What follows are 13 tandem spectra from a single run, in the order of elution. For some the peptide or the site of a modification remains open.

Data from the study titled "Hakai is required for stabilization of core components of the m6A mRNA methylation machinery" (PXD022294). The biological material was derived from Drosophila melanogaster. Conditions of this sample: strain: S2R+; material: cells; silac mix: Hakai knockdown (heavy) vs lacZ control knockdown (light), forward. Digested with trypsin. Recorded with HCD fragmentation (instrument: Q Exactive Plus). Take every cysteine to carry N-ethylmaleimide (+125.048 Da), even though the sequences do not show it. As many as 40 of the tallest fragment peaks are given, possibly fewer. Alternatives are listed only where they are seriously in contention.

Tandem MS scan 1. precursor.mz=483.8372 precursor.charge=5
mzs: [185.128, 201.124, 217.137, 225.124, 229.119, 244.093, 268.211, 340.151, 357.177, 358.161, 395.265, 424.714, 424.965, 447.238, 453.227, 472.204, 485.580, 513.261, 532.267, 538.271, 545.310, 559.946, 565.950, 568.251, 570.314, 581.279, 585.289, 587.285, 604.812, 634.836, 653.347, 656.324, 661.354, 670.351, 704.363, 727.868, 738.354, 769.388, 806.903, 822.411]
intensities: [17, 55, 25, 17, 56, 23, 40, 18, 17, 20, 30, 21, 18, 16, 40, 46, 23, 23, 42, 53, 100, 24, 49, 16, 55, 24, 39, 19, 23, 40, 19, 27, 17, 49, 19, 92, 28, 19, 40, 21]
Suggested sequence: VEQDLAM(+15.99)GTDAEGEK(+8.01)IK(+8.01)DHMR(+10.01)
Conf.: 99%
Intensity explained: 60%
Identified fragments: 185.128: y1, 201.124: a2, 229.119: b2, 244.093: QD internal, 340.151: b3-NH3, 357.177: b3, 447.238: y11+++, 453.227: y3, 472.204: b4, 485.580: y12+++, 538.271: y14+++, 568.251: y4, 570.314: y9++, 585.289: b5, 587.285: y15+++, 634.836: y10++, 656.324: b6, 661.354: y11-H2O++, 670.351: y11++, 704.363: y5, 727.868: y12++, 769.388: y13-H2O++, 806.903: y14++

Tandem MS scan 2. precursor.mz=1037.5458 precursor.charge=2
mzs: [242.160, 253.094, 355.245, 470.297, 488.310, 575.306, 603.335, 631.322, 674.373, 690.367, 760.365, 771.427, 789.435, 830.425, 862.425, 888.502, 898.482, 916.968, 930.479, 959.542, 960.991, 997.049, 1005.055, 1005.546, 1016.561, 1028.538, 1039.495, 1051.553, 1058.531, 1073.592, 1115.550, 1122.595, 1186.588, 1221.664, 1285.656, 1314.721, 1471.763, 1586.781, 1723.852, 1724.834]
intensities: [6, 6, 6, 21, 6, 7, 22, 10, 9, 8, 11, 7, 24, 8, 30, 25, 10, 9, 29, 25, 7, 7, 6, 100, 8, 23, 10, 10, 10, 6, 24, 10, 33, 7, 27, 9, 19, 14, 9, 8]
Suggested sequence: TIK(+8.01)HDSVVAGGGAIEM(+15.99)ELSK(+8.01)
Conf.: 99%
Intensity explained: 91%
Identified fragments: 242.160: y2, 253.094: HD internal, 355.245: y3, 470.297: b4-H2O, 488.310: b4, 603.335: b5, 631.322: y5, 690.367: b6, 760.365: y6, 771.427: b7-H2O, 789.435: b7, 830.425: y17-CH4SO++, 862.425: y17++, 888.502: b8, 898.482: y18-CH4SO++, 916.968: b18++, 930.479: y18++, 959.542: b9, 1005.546: prec-CH4SO++, 1016.561: b10, 1028.538: prec-H2O++, 1051.553: y11-CH4SO, 1058.531: y10, 1073.592: b11, 1115.550: y11, 1122.595: y12-CH4SO, 1186.588: y12, 1221.664: y13-CH4SO, 1285.656: y13, 1314.721: b14, 1471.763: y15, 1586.781: y16, 1723.852: y17

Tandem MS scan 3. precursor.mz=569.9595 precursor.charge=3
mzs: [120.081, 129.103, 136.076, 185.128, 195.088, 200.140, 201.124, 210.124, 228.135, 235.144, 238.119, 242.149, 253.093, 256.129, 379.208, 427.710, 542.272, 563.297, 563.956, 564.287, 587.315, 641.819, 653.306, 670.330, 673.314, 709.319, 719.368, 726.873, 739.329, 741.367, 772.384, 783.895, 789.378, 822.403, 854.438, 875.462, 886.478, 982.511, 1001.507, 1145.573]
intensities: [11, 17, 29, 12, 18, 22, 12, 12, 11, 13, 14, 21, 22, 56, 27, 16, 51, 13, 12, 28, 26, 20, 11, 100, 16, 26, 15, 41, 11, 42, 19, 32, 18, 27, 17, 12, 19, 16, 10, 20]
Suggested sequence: DIKSDNVLLGM(+15.99)DGSVK selected as M+1
Conf.: 80%
Not ruled out: something unlisted (20%)
Identified fragments: 129.103: y1-H2O, 201.124: a2, 563.956: prec-NH3+++, 564.287: prec-NH3+++ iso1, 673.314: b6, 709.319: y7, 772.384: b7, 822.403: y8

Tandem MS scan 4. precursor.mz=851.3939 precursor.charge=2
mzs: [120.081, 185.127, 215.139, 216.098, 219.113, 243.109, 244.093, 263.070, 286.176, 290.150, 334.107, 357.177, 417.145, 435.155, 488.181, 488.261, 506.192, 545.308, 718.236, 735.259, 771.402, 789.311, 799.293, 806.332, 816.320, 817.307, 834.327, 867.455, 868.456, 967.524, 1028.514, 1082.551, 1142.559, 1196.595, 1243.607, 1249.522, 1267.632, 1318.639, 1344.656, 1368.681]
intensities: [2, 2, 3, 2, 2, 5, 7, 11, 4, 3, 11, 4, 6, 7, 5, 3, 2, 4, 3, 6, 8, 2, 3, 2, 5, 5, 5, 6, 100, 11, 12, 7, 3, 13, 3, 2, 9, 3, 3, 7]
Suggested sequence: M(+15.99)DATANDVPPEFNVR(+10.01)
Conf.: 99%
Intensity explained: 77%
Identified fragments: 120.081: F immonium, 185.127: y1, 263.070: b2, 334.107: b3, 417.145: b4-H2O, 435.155: b4, 488.181: b5-H2O, 506.192: b5, 545.308: y4, 718.236: b7-NH3, 735.259: b7, 771.402: y6, 806.332: a8, 816.320: b8-H2O, 817.307: b8-NH3, 834.327: b8, 868.456: y7, 967.524: y8, 1082.551: y9, 1196.595: y10, 1267.632: y11, 1368.681: y12

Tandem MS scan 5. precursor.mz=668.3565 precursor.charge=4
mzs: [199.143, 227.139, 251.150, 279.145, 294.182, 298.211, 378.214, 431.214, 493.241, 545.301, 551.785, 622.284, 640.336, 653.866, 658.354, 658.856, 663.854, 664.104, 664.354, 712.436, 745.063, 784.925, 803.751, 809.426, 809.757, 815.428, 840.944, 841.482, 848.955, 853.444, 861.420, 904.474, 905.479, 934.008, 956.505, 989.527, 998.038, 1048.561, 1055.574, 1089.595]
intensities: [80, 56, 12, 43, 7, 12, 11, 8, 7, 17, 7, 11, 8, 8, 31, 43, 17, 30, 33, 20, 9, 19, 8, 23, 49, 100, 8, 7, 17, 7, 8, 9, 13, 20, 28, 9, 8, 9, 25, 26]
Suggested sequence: (+26.02)-LSPNHTQGLQLQTHPNVDKELFK
Conf.: 70%
Not ruled out: something unlisted (30%)
Identified fragments: 199.143: a2, 227.139: b2, 279.145: b5-H2O++, 294.182: y2, 431.214: b8++, 545.301: y9++, 551.785: b10++, 663.854: prec-H2O++++, 664.104: prec-NH3++++, 664.354: y11++, 745.063: y19+++, 784.925: y13++, 815.428: y21+++, 848.955: y14++, 861.420: b8, 934.008: y16++, 989.527: y17-NH3++, 998.038: y17++, 1048.561: y18++, 1089.595: y9

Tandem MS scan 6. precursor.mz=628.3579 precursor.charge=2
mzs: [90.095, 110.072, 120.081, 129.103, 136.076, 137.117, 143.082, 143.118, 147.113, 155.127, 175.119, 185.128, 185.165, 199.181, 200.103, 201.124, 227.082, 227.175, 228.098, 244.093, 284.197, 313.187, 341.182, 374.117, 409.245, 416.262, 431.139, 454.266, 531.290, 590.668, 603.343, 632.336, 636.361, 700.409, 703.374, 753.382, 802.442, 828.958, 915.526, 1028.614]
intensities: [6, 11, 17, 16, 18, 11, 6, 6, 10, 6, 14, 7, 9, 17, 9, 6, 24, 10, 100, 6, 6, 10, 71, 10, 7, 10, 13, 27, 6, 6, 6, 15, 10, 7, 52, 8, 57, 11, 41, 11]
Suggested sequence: (+26.02)-SNILVATDVAAR
Conf.: 85%
Not ruled out: something unlisted (15%)
Intensity explained: 67%
Identified fragments: 143.082: AA internal, 175.119: y1, 199.181: IL-CO internal, 200.103: a2, 227.175: IL internal, 228.098: b2, 284.197: LVA internal, 313.187: a3, 341.182: b3, 416.262: y4, 454.266: b4, 531.290: y5, 632.336: y6, 703.374: y7, 802.442: y8, 915.526: y9, 1028.614: y10

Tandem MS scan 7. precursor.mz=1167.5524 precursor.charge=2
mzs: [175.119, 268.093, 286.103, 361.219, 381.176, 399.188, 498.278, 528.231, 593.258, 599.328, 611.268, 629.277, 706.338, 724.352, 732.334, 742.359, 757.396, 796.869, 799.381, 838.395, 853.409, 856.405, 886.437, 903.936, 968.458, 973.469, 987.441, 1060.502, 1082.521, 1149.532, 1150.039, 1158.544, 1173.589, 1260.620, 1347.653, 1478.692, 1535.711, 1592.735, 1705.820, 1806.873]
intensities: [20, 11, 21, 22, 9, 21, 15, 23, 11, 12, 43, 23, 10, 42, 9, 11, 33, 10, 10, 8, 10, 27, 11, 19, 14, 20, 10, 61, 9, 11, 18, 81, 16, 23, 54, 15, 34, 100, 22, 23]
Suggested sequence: (+42.01)-ENLETLGGMSSISSEGTTHSVR
Conf.: 90%
Intensity explained: 93%
Identified fragments: 175.119: y1, 268.093: b2-H2O, 286.103: b2, 361.219: y3, 381.176: b3-H2O, 399.188: b3, 498.278: y4, 528.231: b4, 599.328: y5, 611.268: b5-H2O, 629.277: b5, 724.352: b6-H2O, 742.359: b6, 757.396: y7, 796.869: y16++, 799.381: b7, 838.395: b8-H2O, 853.409: y17++, 856.405: b8, 886.437: y8, 903.936: y18++, 968.458: y19++, 973.469: y9, 987.441: b9, 1060.502: y10, 1158.544: prec-H2O++, 1173.589: y11, 1260.620: y12, 1347.653: y13, 1478.692: y14, 1535.711: y15, 1592.735: y16, 1705.820: y17, 1806.873: y18

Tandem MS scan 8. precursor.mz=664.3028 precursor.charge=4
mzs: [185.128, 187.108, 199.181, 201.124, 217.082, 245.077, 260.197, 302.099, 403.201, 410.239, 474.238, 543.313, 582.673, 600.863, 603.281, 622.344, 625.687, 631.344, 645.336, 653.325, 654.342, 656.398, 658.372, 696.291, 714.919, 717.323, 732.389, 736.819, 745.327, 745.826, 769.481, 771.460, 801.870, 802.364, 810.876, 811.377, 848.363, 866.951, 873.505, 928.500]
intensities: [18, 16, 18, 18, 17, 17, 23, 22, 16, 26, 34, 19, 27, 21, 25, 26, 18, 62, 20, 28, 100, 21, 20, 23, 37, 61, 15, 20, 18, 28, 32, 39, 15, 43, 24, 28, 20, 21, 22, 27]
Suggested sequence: QSYVNHDYYHTVLWMNEAM(+15.99)AR(+10.01)
Conf.: 90%
Intensity explained: 37%
Identified fragments: 185.128: y1, 403.201: y3, 410.239: y4-CH4SO, 474.238: y4, 603.281: y5, 653.325: y6-CH4SO, 696.291: b11-NH3++, 717.323: y6, 745.327: b12-H2O++, 745.826: b12-NH3++, 801.870: b13-H2O++, 802.364: b13-NH3++, 810.876: b13++, 811.377: b13++ iso1, 848.363: y7

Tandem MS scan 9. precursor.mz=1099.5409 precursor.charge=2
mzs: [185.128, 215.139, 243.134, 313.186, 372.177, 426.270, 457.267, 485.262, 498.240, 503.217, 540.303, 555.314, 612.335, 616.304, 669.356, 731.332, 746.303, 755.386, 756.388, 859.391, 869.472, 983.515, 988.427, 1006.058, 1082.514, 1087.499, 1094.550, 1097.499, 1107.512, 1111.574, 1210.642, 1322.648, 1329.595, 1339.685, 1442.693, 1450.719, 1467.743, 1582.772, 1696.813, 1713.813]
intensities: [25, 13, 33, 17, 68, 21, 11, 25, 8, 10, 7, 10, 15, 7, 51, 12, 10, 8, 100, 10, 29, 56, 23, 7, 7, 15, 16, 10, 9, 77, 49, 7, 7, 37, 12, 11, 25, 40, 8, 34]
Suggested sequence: IEEIMDQEVQNLSGGELQR(+10.01)
Conf.: 99%
Intensity explained: 92%
Identified fragments: 185.128: y1, 215.139: a2, 243.134: b2, 313.186: y2, 372.177: b3, 426.270: y3, 457.267: a4, 485.262: b4, 503.217: EEIM internal, 555.314: y4, 612.335: y5, 616.304: b5, 669.356: y6, 731.332: b6, 756.388: y7, 859.391: b7, 869.472: y8, 983.515: y9, 988.427: b8, 1087.499: b9, 1094.550: y10-NH3, 1111.574: y10, 1210.642: y11, 1322.648: y12-NH3, 1329.595: b11, 1339.685: y12, 1442.693: b12, 1450.719: y13-NH3, 1467.743: y13, 1582.772: y14, 1713.813: y15

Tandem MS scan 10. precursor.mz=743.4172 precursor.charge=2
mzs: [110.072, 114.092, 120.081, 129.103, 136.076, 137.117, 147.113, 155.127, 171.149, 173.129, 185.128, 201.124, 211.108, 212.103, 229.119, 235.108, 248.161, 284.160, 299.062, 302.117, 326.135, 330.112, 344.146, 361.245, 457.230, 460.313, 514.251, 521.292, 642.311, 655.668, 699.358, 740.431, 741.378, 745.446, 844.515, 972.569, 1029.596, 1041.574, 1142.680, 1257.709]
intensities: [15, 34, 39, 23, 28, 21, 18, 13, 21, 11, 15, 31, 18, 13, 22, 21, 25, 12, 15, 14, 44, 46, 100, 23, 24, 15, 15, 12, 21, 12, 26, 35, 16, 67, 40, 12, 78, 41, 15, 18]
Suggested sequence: (+42.01)-VSDLGQVGEVVITK
Conf.: 85%
Not ruled out: something unlisted (15%)
Intensity explained: 62%
Identified fragments: 114.092: a1, 129.103: y1-H2O, 147.113: y1, 201.124: a2, 211.108: b2-H2O, 229.119: b2, 248.161: y2, 326.135: b3-H2O, 344.146: b3, 361.245: y3, 457.230: b4, 460.313: y4, 514.251: b5, 642.311: b6, 741.378: b7, 745.446: y7, 844.515: y8, 972.569: y9, 1029.596: y10, 1142.680: y11, 1257.709: y12

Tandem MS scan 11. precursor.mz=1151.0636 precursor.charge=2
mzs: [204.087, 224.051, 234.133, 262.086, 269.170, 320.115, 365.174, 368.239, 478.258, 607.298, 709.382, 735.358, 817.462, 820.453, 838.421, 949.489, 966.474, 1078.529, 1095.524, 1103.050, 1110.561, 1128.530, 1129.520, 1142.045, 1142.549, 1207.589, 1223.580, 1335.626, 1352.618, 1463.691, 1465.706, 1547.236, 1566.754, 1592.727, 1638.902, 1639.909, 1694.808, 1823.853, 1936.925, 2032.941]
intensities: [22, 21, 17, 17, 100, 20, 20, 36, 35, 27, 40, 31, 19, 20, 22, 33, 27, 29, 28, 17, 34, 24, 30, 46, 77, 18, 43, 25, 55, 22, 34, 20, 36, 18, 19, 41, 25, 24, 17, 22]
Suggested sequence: CK(+8.01)LEQTLEQEQECLVNK(+8.01)
Conf.: 99%
Intensity explained: 72%
Identified fragments: 269.170: y2, 365.174: b2, 368.239: y3, 478.258: b3, 607.298: b4, 709.382: y5, 735.358: b5, 838.421: y6, 949.489: b7, 966.474: y7, 1078.529: b8, 1095.524: y8, 1142.045: prec-H2O++, 1142.549: prec-NH3++, 1223.580: y9, 1335.626: b10, 1352.618: y10, 1463.691: b11, 1465.706: y11, 1566.754: y12, 1592.727: b12, 1694.808: y13, 1823.853: y14, 1936.925: y15, 2032.941: b15

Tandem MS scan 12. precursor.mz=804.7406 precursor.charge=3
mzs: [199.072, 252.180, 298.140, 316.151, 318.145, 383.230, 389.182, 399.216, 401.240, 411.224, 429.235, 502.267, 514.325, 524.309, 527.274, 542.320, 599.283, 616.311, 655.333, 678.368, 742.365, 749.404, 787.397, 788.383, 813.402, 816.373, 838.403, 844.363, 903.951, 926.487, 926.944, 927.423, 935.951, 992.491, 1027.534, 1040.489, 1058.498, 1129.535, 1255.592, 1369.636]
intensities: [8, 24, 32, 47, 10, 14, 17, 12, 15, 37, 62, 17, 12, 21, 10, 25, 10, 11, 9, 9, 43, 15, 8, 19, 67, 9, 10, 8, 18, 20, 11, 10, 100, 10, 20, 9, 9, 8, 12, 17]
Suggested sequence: ESVLIPGYALNCTIASQQM(+15.99)PK(+8.01)
Conf.: 99%
Intensity explained: 86%
Identified fragments: 199.072: b2-H2O, 252.180: y2, 298.140: b3-H2O, 316.151: b3, 318.145: PGY internal, 389.182: PGYA internal, 399.216: y3, 401.240: a4, 411.224: b4-H2O, 429.235: b4, 502.267: PGYAL internal, 514.325: a5, 524.309: b5-H2O, 527.274: y4, 542.320: b5, 616.311: PGYALN internal, 655.333: y5, 678.368: y6-CH4SO, 742.365: y6, 749.404: y7-CH4SO, 813.402: y7, 903.951: y16-CH4SO++, 926.487: y8, 926.944: y16-H2O++, 935.951: y16++, 992.491: y17++, 1027.534: y9, 1255.592: y10, 1369.636: y11

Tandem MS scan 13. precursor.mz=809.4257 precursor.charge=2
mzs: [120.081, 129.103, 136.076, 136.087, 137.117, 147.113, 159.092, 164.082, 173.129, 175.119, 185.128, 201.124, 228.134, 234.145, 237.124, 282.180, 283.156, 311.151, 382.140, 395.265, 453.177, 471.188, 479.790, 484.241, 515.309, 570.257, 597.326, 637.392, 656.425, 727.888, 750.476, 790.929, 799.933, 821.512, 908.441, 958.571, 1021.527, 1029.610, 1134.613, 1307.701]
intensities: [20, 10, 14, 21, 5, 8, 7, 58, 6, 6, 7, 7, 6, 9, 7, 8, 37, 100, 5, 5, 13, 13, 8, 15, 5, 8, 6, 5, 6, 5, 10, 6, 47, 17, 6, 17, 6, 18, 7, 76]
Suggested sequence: (+26.02)-HFPSINWLISYSK
Conf.: 85%
Not ruled out: something unlisted (15%)
Intensity explained: 66%
Identified fragments: 120.081: F immonium, 129.103: y1-H2O, 136.076: Y immonium, 136.087: a1, 147.113: y1, 159.092: W immonium, 164.082: b1, 173.129: SI-CO internal, 201.124: SI internal, 228.134: IN internal, 234.145: y2, 283.156: a2, 311.151: b2, 484.241: y4, 597.326: y5, 727.888: y12++, 908.441: b7, 1021.527: b8, 1134.613: b9, 1307.701: y11